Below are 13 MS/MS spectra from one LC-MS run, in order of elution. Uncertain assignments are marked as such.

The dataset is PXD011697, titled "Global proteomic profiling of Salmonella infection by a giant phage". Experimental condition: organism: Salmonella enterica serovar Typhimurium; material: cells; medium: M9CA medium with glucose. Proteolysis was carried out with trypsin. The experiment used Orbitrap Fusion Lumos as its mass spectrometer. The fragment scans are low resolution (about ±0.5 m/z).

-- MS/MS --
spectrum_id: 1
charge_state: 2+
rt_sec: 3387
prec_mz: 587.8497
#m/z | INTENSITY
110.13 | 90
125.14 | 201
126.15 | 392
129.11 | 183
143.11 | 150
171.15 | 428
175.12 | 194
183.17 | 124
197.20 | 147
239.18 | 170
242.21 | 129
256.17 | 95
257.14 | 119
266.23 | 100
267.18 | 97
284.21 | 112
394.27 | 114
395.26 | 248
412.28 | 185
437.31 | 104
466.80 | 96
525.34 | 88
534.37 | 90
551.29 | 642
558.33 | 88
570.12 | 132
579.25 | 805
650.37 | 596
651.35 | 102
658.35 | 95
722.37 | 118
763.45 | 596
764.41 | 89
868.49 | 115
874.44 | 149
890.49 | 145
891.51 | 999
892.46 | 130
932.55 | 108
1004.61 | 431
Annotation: [(143.11, "a1+"), (171.15, "b1+"), (175.12, "y1+"), (256.17, "a2+"), (266.23, "b2-H2O+"), (284.21, "b2+"), (394.27, "b3-H2O+"), (395.26, "y3+ or b3-NH3+"), (412.28, "b3+"), (525.34, "b4+"), (551.29, "y5+"), (579.25, "prec-H2O++"), (650.37, "y6+"), (651.35, "y6+ isotope"), (763.45, "y7+"), (764.41, "y7+ isotope"), (874.44, "y8-NH3+"), (891.51, "y8+"), (892.46, "y8+ isotope"), (1004.61, "y9+")]
Proposed peptides:
1. [+42.0106]-KLQLVGVGYR, 90%
Stretches of unproven order: G6-Y9

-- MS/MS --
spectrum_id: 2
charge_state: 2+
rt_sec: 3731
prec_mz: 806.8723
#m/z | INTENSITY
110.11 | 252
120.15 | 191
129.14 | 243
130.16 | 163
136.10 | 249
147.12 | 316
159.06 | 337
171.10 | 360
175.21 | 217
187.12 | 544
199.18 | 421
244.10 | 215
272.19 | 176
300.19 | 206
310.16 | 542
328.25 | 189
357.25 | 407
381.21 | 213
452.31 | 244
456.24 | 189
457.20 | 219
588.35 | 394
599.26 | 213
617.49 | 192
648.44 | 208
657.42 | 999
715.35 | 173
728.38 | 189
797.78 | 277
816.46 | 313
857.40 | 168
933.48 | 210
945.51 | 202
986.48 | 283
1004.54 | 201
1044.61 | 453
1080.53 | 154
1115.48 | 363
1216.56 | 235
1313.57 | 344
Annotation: [(120.15, "immonium F"), (129.14, "y1-H2O+"), (136.10, "immonium Y"), (147.12, "y1+"), (159.06, "a2+"), (187.12, "b2+"), (272.19, "a3+"), (300.19, "b3+"), (310.16, "y2+"), (381.21, "y3+"), (452.31, "y4+"), (599.26, "y5+ or a6+"), (648.44, "y11-H2O++"), (657.42, "y11++"), (728.38, "y6+"), (797.78, "prec-H2O++"), (857.40, "y7+"), (986.48, "y8+"), (1115.48, "y9+"), (1216.56, "y10+"), (1313.57, "y11+")]
Proposed peptides:
1. DALPTEEEQ[+0.9840]FAAYK, 99%
Stretches of unproven order: D1-A2, Q9-F10

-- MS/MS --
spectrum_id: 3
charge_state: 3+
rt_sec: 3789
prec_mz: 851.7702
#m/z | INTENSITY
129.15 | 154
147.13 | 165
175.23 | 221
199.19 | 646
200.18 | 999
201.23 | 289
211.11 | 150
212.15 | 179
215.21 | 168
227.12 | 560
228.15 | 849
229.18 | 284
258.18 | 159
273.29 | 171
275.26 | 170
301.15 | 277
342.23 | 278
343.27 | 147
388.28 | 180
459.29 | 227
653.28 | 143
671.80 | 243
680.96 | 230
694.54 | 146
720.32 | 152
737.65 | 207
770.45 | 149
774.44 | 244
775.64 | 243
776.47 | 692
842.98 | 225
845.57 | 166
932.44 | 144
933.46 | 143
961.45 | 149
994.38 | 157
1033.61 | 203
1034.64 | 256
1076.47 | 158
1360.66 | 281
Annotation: [(175.23, "y1+"), (199.19, "a2+"), (227.12, "b2+"), (258.18, "y4++"), (694.54, "y13++"), (720.32, "b7-H2O+"), (776.47, "y22+++"), (845.57, "prec-H2O+++"), (961.45, "y9+"), (994.38, "y19++"), (1034.64, "b10-H2O+"), (1076.47, "y10+")]
Proposed peptides:
1. ILPELGDDKAISSHDSSTNGLINR with an M+1 precursor, 90%
Stretches of unproven order: P3-L5, G6-I11, S12-H14, S16-G20, L21-N23

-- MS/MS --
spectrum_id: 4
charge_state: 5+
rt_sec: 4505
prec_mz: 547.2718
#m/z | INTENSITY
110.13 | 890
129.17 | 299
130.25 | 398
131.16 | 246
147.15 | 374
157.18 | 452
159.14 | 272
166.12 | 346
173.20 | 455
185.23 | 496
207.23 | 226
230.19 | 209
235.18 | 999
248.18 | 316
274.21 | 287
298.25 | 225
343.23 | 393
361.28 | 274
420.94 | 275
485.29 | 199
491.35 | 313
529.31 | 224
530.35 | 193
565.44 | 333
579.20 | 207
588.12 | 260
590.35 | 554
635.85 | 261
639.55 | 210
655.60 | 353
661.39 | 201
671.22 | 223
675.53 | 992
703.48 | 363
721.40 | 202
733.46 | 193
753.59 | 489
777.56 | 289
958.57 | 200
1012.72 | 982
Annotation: [(110.13, "immonium H"), (129.17, "y1-H2O+"), (147.15, "y1+"), (159.14, "immonium W"), (274.21, "b2+"), (343.23, "b3-H2O+"), (361.28, "b3+"), (420.94, "y7++"), (485.29, "y8++"), (491.35, "y4+"), (590.35, "y5+"), (661.39, "b11++"), (675.53, "y17+++"), (703.48, "y6+"), (721.40, "y18+++"), (753.59, "y19+++"), (1012.72, "y17++")]
Proposed peptides:
1. IC[+57.0215]SIPHPSYHEEQLAEHIVSWAK with an M+1 precursor, 99%
Stretches of unproven order: I1-C2, P7-E11, E12-A15, S20-A22

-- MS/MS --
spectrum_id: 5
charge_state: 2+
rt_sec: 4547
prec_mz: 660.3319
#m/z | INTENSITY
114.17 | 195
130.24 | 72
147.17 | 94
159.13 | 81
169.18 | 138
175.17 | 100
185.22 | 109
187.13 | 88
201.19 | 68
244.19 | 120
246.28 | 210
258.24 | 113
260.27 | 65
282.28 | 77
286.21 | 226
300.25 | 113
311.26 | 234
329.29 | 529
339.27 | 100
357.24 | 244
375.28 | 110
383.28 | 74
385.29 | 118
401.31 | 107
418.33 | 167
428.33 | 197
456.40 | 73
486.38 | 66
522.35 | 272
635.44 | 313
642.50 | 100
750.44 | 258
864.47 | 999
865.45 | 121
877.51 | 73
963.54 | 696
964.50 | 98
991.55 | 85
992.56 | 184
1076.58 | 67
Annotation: [(159.13, "a2+"), (169.18, "b2-H2O+"), (175.17, "y1+"), (187.13, "b2+"), (244.19, "b3+"), (246.28, "y2+"), (329.29, "a4+"), (339.27, "b4-H2O+"), (357.24, "b4+"), (375.28, "y3+"), (428.33, "a5+"), (456.40, "b5+"), (522.35, "y4+"), (635.44, "y5+"), (750.44, "y6+"), (864.47, "y7+"), (865.45, "y7+ isotope"), (963.54, "y8+"), (964.50, "y8+ isotope"), (1076.58, "y9+")]
Proposed peptides:
1. AN[+0.9840]GLVNDIFEAR, 98%
Stretches of unproven order: A1-N2

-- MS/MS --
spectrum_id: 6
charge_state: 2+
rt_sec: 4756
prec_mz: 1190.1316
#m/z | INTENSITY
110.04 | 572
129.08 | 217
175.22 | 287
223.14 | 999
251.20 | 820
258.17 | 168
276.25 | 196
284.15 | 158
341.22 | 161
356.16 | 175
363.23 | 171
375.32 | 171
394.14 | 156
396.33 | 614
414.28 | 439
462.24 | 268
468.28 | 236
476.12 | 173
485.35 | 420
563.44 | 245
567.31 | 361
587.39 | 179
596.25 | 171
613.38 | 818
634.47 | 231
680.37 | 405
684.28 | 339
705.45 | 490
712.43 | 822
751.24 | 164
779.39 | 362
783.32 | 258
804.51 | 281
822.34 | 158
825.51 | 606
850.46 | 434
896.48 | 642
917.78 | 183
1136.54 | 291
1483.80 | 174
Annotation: [(129.08, "y1-H2O+"), (223.14, "a2+"), (251.20, "b2+"), (258.17, "y2-H2O+"), (276.25, "y2+"), (375.32, "y3+"), (396.33, "b3-H2O+"), (414.28, "b3+"), (468.28, "b4-NH3+"), (485.35, "b4+"), (563.44, "y5+"), (596.25, "b5-NH3+"), (613.38, "b5+"), (634.47, "y6+"), (705.45, "y7+"), (712.43, "b6+"), (804.51, "y8+"), (825.51, "b7+"), (896.48, "b8+"), (917.78, "y9+"), (1483.80, "y15+")]
Proposed peptides:
1. HIYAQVIAPN[-17.0265]GSEVLVAASTVEK, 65%

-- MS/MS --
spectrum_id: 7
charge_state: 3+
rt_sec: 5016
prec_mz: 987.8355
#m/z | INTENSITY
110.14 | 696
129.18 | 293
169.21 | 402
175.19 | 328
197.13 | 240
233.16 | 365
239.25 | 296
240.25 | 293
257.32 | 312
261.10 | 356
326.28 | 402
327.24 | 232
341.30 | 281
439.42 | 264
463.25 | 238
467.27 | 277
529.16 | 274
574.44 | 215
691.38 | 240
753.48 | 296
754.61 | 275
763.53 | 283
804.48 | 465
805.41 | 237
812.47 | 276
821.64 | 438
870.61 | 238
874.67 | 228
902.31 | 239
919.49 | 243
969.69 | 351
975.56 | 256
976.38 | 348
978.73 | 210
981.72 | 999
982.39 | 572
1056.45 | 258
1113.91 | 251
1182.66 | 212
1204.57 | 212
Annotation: [(110.14, "immonium H"), (129.18, "b2++"), (175.19, "y1+"), (239.25, "b2-H2O+"), (257.32, "b2+"), (463.25, "y3+"), (467.27, "b5-NH3+"), (529.16, "y8++"), (691.38, "y5+"), (804.48, "y6+"), (805.41, "y6+ isotope"), (812.47, "b16-H2O++ or y13-H2O++"), (919.49, "y7+"), (1056.45, "y8+"), (1113.91, "y19++")]
Proposed peptides:
1. QQLGGLHSASLLLHSVDFHDIEVC[+57.0215]QR with an M+2 precursor, 90%
Stretches of unproven order: L3-H7, S8-F18, E22-V23, C24-Q25

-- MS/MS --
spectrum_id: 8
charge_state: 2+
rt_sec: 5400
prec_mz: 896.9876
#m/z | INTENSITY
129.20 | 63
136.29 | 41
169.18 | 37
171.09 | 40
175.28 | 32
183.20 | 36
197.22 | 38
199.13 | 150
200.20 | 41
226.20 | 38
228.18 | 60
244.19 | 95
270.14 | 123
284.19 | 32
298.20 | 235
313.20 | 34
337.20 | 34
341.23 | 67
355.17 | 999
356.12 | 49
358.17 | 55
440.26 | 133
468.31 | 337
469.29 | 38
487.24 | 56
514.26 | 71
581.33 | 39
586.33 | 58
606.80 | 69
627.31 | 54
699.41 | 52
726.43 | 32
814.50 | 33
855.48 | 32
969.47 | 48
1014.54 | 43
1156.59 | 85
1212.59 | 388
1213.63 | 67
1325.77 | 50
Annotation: [(129.20, "y1-H2O+"), (171.09, "a2+"), (199.13, "b2+"), (226.20, "y2-H2O+"), (244.19, "y2+"), (270.14, "a3+"), (298.20, "b3+"), (337.20, "b4-H2O+"), (341.23, "y3-NH3+"), (355.17, "b4+"), (356.12, "b4+ isotope"), (358.17, "y3+"), (440.26, "a5+"), (468.31, "b5+"), (487.24, "y4+"), (581.33, "b6+"), (586.33, "y5+"), (606.80, "y11++"), (699.41, "y6+"), (814.50, "y7+"), (1014.54, "y9+"), (1212.59, "y11+"), (1213.63, "y11+ isotope"), (1325.77, "y12+")]
Proposed peptides:
1. [+26.0157]-DGVGLLPTSLDIVENPK, 90%
Stretches of unproven order: D1-G2, P7-T8, S9-L10, P16-K17

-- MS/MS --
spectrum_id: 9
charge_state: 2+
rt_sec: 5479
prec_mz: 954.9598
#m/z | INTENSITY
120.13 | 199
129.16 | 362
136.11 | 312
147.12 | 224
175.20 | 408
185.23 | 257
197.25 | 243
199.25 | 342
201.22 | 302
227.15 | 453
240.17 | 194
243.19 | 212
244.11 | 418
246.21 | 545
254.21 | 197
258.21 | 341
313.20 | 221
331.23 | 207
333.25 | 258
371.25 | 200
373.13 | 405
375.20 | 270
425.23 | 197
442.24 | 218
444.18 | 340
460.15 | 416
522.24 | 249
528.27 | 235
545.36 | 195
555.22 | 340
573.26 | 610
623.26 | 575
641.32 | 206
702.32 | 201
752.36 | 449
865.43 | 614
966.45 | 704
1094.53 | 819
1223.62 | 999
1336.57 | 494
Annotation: [(120.13, "immonium F"), (175.20, "y1+"), (201.22, "b2+"), (246.21, "y2+"), (375.20, "y3+"), (444.18, "b4+"), (522.24, "y4+"), (545.36, "a5+"), (555.22, "b5-H2O+"), (573.26, "b5+"), (623.26, "y5+"), (752.36, "y6+"), (865.43, "y7+"), (966.45, "y8+"), (1094.53, "y9+"), (1223.62, "y10+"), (1336.57, "y11+")]
Proposed peptides:
1. LSDQEIEQTLQ[+0.9840]TFEAR, 99%
Stretches of unproven order: L1-S2, D3-Q4

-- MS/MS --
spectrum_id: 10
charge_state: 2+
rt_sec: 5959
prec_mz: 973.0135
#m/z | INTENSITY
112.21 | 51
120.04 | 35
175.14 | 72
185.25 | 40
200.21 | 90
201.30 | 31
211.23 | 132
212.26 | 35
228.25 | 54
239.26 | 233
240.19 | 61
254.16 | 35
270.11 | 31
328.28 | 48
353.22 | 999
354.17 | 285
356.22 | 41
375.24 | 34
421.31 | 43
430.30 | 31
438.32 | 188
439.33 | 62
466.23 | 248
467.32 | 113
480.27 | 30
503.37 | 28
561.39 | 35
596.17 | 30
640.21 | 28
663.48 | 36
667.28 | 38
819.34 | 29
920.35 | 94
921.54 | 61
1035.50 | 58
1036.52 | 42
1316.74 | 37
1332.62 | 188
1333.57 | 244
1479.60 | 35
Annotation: [(120.04, "immonium F"), (175.14, "y1+"), (211.23, "a2+"), (239.26, "b2+"), (353.22, "b3+"), (354.17, "b3+ isotope"), (438.32, "a4+"), (466.23, "b4+"), (503.37, "y5+"), (663.48, "y6+"), (819.34, "y8+"), (920.35, "y9+"), (921.54, "y9+ isotope"), (1035.50, "y10+"), (1036.52, "y10+ isotope"), (1332.62, "y13+"), (1479.60, "y14+")]
Proposed peptides:
1. [+26.0157]-VLNIFPSIDTGVC[+57.0215]AASVR, 90%
Stretches of unproven order: V1-L2, P6-I8, G11-V12, A14-V17

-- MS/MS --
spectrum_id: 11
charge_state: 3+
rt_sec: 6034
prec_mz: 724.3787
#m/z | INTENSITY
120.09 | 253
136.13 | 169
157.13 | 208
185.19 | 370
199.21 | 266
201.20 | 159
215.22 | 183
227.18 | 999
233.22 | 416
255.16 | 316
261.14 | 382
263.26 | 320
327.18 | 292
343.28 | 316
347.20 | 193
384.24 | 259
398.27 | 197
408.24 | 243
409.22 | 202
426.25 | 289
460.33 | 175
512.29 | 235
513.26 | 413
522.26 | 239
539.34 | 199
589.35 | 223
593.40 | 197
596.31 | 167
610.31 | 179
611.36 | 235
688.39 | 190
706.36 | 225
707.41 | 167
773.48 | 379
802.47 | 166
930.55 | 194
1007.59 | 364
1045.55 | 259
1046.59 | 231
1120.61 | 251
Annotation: [(227.18, "a2+"), (255.16, "b2+"), (343.28, "y3+"), (384.24, "b3+"), (513.26, "b4+"), (593.40, "y5+"), (610.31, "y11++"), (773.48, "y14++"), (1007.59, "y9+"), (1120.61, "y10+")]
Proposed peptides:
1. [+26.0157]-DLEEIPDNVIADLDIHPVK, 85%
Stretches of unproven order: D1-L2, P6-N8, A11-D14, I15-H16, P17-K19

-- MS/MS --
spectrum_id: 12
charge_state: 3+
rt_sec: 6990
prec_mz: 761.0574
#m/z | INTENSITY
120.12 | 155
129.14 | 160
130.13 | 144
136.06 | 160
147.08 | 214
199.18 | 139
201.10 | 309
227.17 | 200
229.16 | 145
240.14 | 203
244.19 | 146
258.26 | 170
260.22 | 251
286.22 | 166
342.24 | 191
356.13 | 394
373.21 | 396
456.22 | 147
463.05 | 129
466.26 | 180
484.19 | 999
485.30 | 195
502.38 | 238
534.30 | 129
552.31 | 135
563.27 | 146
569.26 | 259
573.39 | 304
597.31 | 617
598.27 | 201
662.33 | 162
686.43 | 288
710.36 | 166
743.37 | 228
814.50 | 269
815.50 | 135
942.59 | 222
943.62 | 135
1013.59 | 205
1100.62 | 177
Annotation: [(129.14, "y1-H2O+"), (147.08, "y1+"), (199.18, "a2+"), (227.17, "b2+"), (260.22, "y2+"), (356.13, "b3+"), (373.21, "y3+"), (456.22, "a4+"), (466.26, "b4-H2O+"), (484.19, "b4+"), (502.38, "y4+"), (569.26, "a5+"), (573.39, "y5+"), (597.31, "b5+"), (598.27, "b5+ isotope"), (686.43, "y6+"), (710.36, "b6+"), (814.50, "y7+"), (815.50, "y7+ isotope"), (942.59, "y8+"), (943.62, "y8+ isotope"), (1013.59, "y9+"), (1100.62, "y10+")]
Proposed peptides:
1. ED[-18.0106]EQILDIGDASAQQLAEILK, 55%
2. E[-18.0106]DEQILDIGDASAQQLAEILK, 15%
3. EDE[-18.0106]QILDIGDASAQQLAEILK, 15%
Localization is not certain.

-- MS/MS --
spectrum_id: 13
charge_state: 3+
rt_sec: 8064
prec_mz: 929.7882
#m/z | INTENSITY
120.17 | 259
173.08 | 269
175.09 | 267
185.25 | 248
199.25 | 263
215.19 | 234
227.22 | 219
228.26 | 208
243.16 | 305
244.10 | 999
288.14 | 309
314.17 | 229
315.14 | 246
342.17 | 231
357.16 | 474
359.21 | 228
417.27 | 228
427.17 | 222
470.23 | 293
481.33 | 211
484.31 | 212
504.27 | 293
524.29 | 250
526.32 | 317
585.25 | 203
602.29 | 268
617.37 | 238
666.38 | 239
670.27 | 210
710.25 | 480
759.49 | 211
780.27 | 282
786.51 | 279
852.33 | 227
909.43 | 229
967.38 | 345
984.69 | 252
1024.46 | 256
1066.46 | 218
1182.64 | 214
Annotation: [(120.17, "immonium F"), (175.09, "y1+"), (185.25, "b2+"), (288.14, "y2+"), (417.27, "y3+"), (427.17, "b4+"), (504.27, "y4+"), (526.32, "b5+"), (617.37, "y5+"), (710.25, "b7+"), (780.27, "y6+"), (909.43, "y7+"), (1024.46, "y8+"), (1182.64, "y10+")]
Proposed peptides:
1. ALLEVIAEFGGM[+15.9949]DLESADEYLSELR with an M+1 precursor, 99%
Stretches of unproven order: A1-L2, L3-E4, I6-A7, E8-E15, S16-A17